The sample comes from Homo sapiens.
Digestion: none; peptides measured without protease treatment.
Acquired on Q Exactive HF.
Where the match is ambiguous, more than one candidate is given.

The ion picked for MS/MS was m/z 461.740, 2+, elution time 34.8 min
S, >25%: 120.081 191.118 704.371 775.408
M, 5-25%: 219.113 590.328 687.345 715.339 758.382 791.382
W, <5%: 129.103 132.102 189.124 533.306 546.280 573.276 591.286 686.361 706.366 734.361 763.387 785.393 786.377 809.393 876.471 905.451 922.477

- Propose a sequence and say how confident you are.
  FANGRSTGL
Confidence in the match: 0.99

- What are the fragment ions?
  [(704.371, "y7"), (775.408, "y8"), (120.081, "imm F"), (191.118, "a2"), (590.328, "y6"), (219.113, "b2"), (758.382, "y8-NH3"), (791.382, "b8"), (687.345, "y7-NH3"), (734.361, "b7"), (189.124, "y2"), (706.366, "a7"), (132.102, "y1"), (922.477, "parent"), (686.361, "y7-H2O"), (763.387, "a8"), (533.306, "y5"), (546.280, "b5")]

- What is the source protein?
  Actin-like protein 6A (ACTL6A, O96019), residues 160 to 168; number of other genes with the same peptide: 1.

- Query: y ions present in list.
  y1, y2, y5, y6, y7 and y8.

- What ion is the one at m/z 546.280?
  The peak at m/z 546.280 is the ion b5, which here means the first 5 residues (FANGR), charge 1+.

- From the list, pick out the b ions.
  b2, b5, b7 and b8.